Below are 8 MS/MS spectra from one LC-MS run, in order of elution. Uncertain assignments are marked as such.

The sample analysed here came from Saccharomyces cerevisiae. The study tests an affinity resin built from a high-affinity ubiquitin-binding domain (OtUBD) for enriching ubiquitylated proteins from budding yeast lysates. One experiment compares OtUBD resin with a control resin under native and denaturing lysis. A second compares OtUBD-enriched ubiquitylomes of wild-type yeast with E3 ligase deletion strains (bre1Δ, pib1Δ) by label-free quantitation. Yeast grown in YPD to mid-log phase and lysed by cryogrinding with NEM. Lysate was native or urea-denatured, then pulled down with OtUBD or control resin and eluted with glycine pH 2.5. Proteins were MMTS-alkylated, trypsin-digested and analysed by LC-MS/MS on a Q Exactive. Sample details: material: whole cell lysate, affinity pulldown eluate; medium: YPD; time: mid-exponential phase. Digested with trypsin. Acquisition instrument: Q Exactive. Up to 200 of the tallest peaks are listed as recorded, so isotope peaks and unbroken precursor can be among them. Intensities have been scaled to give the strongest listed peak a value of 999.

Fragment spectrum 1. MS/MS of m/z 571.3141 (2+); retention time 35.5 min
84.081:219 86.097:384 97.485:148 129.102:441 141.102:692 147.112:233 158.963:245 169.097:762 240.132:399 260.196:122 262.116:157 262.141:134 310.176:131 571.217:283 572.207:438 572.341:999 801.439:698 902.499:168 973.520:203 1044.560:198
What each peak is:
mz,ion
147.11,y1
262.14,y2
801.44,y7
902.50,y8
973.52,y9
1044.56,y10
169.10,b2
240.13,b3
129.10,y1-18
141.10,a2
84.08,immonium K-17
86.10,immonium L/I
Peptide: PAATPNLSKDK (firm, 99%)

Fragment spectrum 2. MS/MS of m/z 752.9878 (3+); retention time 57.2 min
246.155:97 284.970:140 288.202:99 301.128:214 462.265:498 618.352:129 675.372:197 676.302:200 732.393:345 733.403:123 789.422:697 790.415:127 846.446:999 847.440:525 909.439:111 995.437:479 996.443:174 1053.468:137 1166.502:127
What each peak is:
mz,ion
288.20,y2
462.27,y4
618.35,y6
675.37,y7
732.39,y8
789.42,y9
846.45,y10
995.44,y11
1166.50,y14
301.13,b2
733.40,y8 iso1
996.44,y11 iso1
Peptide: HYSSSRSGGGGGGGGC[Methylthio]GGGGGVSSLR selected as M+1 (good, 90%)

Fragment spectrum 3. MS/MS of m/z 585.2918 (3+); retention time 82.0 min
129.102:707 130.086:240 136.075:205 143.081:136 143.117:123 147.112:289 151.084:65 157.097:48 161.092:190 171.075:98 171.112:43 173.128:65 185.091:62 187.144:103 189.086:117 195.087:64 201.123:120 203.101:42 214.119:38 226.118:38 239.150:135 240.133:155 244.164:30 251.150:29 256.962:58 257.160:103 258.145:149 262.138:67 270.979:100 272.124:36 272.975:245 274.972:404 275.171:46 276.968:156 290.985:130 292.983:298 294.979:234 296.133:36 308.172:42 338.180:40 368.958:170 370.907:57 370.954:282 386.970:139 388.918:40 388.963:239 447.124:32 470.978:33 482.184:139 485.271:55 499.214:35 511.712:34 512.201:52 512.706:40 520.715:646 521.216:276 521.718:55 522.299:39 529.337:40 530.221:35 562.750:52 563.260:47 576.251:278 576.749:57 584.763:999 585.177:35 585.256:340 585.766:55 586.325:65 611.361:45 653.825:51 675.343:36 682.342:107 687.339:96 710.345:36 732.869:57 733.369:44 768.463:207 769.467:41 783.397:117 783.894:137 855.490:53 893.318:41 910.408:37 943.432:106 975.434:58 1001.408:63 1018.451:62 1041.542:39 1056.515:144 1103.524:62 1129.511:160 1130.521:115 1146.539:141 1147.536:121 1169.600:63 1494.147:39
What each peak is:
mz,ion
147.11,y1
262.14,y2
943.43,y8
1056.52,y9
1169.60,y10
682.34,y12(2+)
732.87,y13(2+)
783.40,y14(2+)
189.09,b2
129.10,y1-18
130.09,y1-17
171.08,b2-18
272.12,b3-18
161.09,a2
136.08,immonium Y
733.37,y13(2+) iso1
783.89,y14(2+) iso1
Peptide: STTTGHLIYK[Methyl]C[Methylthio]GGIDK (fair, 70%); alternatively STTTGHLIYKC[Methylthio]GGID[Methyl]K (speculative, 5%)
The doubt is over which residue is modified.

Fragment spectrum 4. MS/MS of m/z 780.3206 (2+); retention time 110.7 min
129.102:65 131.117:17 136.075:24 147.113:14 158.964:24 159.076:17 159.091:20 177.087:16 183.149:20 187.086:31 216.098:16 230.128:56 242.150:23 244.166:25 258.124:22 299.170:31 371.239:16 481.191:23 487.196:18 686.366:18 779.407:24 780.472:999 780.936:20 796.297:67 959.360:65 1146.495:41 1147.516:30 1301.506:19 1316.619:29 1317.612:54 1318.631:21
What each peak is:
mz,ion
147.11,y1
481.19,y4
796.30,y7
959.36,y8
1301.51,y11
258.12,b2
487.20,b4
129.10,y1-18
230.13,a2
136.08,immonium Y
159.09,immonium W
Peptide: AWDNLYGEEC[Methylthio]GQK selected as M+1 (firm, 99%)

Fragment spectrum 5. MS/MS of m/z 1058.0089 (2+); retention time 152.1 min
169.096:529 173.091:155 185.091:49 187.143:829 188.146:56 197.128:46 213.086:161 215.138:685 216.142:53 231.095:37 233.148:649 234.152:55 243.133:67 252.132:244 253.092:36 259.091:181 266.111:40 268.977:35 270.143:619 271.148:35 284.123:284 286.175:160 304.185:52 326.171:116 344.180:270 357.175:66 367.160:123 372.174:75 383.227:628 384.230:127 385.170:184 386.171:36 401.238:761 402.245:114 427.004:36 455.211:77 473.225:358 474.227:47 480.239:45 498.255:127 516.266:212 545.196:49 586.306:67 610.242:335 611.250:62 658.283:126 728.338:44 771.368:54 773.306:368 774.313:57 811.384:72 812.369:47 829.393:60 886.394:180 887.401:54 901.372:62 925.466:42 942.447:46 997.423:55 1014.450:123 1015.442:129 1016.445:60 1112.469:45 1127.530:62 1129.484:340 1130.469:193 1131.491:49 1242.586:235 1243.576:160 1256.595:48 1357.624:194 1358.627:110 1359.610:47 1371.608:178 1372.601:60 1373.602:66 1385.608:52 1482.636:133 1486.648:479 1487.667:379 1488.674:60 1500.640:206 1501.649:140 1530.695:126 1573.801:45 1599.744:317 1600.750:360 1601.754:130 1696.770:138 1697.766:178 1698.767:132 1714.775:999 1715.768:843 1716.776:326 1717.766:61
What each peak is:
mz,ion
233.15,y2
304.19,y3
401.24,y4
516.27,y5
215.14,b2
344.18,b3
473.23,b4
586.31,b5
829.39,b7
1242.59,b10
1357.62,b11
1486.65,b12
1599.74,b13
1714.78,b14
286.18,y3-18
383.23,y4-18
498.26,y5-18
197.13,b2-18
326.17,b3-18
455.21,b4-18
811.38,b7-18
812.37,b7-17
1696.77,b14-18
187.14,a2
169.10,internal-PA
173.09,internal-AT
185.09,internal-DP-28
213.09,internal-DP
231.10,internal-EE-28
243.13,internal-LE
252.13,internal-PAT-18
253.09,internal-HD
259.09,internal-EE
270.14,internal-PAT
284.12,internal-DPA
357.18,internal-EIN
372.17,internal-LEE
385.17,internal-DPAT
545.20,internal-YHDE
188.15,a2 iso1
216.14,b2 iso1
234.15,y2 iso1
271.15,internal-PAT iso1
384.23,y4-18 iso1
386.17,internal-DPAT iso1
402.25,y4 iso1
474.23,b4 iso1
1358.63,b11 iso1
1600.75,b13 iso1
1601.75,b13 iso2
1697.77,b14-18 iso1
1698.77,b14-18 iso2
1715.77,b14 iso1
1716.78,b14 iso2
1717.77,b14 iso3
Peptide: TLEEINELYHDEIDPATL (firm, 99%)

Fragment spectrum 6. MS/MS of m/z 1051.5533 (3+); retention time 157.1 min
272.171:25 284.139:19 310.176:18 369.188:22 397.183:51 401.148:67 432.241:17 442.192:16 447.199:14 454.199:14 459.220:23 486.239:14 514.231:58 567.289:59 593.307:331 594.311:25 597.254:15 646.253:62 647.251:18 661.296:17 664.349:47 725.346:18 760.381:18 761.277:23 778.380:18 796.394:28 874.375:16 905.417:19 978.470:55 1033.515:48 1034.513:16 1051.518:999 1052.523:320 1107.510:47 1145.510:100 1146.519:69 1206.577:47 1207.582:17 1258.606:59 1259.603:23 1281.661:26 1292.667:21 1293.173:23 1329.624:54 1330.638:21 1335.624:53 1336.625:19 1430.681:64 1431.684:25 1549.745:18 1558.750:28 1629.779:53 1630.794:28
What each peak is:
mz,ion
646.25,y5
761.28,y6
874.38,y7
1145.51,y10
1258.61,y11
1329.62,y12
1430.68,y13
1558.75,y14
1629.78,y15
1292.67,y26(2+)
397.18,b4
454.20,b5
567.29,b6
725.35,b8
796.39,b9
1033.52,y20-17(2+)
778.38,b9-18
369.19,a4
647.25,y5 iso1
1146.52,y10 iso1
1259.60,y11 iso1
1293.17,y26(2+) iso1
1330.64,y12 iso1
1431.68,y13 iso1
1630.79,y15 iso1
Peptide: STAHGISAASGKVGAIIAQTALGTLIDHNC[Methylthio]AR selected as M+2 (good, 90%)

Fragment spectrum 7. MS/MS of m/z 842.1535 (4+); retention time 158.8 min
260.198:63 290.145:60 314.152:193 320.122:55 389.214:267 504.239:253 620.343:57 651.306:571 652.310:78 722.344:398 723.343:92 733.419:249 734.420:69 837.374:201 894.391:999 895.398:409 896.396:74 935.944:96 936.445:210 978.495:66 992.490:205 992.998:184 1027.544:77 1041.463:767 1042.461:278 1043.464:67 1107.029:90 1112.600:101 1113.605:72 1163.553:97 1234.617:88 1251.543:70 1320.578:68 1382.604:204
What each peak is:
mz,ion
290.15,y2
389.21,y3
504.24,y4
651.31,y5
722.34,y6
837.37,y7
894.39,y8
1041.46,y9
320.12,internal-FGD
652.31,y5 iso1
723.34,y6 iso1
895.40,y8 iso1
896.40,y8 iso2
1042.46,y9 iso1
1043.46,y9 iso2
Peptide: RFSGSLKLPNC[Methylthio]PRPNM[Oxidation]SIC[Methylthio]IFGDAFDVDR selected as M+2 (fair, 80%)

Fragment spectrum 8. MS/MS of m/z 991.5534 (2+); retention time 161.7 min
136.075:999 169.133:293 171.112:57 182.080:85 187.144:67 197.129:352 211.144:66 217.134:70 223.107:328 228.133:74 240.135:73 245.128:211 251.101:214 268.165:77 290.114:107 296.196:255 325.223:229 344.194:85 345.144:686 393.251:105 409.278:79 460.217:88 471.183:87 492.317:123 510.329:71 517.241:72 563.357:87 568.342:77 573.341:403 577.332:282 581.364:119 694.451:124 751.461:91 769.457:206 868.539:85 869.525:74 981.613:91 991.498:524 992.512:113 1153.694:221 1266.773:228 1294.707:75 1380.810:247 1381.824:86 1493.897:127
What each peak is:
mz,ion
182.08,y1
345.14,y2
573.34,b5
769.46,b7
868.54,b8
981.61,b9
1153.69,b11
1266.77,b12
1380.81,b14
1493.90,b15
471.18,y4-18
1294.71,y13-18
751.46,b7-18
568.34,b11-18(2+)
169.13,internal-PV-28
171.11,internal-LG
197.13,internal-PV
223.11,internal-SY-28
228.13,internal-LGG
251.10,internal-SY
296.20,internal-VPV
325.22,internal-KPV
393.25,internal-PVPV
409.28,internal-PVVL
492.32,internal-PVPVV
510.33,internal-PVVLT
581.36,internal-PVVLTA
136.08,immonium Y
1381.82,b14 iso1
Peptide: FTKPVPVVLTALGGLGSYY (firm, 99%)